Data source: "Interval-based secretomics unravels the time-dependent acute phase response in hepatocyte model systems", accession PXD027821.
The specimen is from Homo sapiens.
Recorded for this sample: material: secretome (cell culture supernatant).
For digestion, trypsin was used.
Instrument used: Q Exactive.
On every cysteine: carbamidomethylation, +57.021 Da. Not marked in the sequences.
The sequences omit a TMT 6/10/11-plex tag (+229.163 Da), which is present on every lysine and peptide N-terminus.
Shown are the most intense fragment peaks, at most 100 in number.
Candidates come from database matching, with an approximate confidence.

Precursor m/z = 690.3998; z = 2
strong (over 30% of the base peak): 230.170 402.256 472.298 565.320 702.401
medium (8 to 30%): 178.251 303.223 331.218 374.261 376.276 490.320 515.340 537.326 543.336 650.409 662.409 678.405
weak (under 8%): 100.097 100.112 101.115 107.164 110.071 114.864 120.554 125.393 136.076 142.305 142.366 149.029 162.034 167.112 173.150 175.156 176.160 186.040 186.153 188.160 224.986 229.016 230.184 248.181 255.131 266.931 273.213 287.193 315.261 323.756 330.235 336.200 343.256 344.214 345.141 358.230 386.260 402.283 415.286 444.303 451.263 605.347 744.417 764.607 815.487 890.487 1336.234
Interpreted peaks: 136.076 -> immonium Y, 230.170 -> cleaved tag, 303.223 -> a1, 331.218 -> b1, 374.261 -> a2, 376.276 -> y1, 402.256 -> b2, 490.320 -> y2, 537.326 -> a3, 565.320 -> b3, 605.347 -> y3, 650.409 -> a4, 678.405 -> b4, 702.401 -> y4, 815.487 -> y5, 890.487 -> b6
Call: TAYLPDNK
Confidence in the match: confident, 99%
Molecular formula: C57[13C]8H104N12[15N]2O18; Error: -0.8 ppm; From protein: E3 ubiquitin-protein ligase DTX3L (DTX3L, Q8TDB6); Position in protein: 661-668; Neutral mass: 1378.785 Da; Residues the ladder does not order: none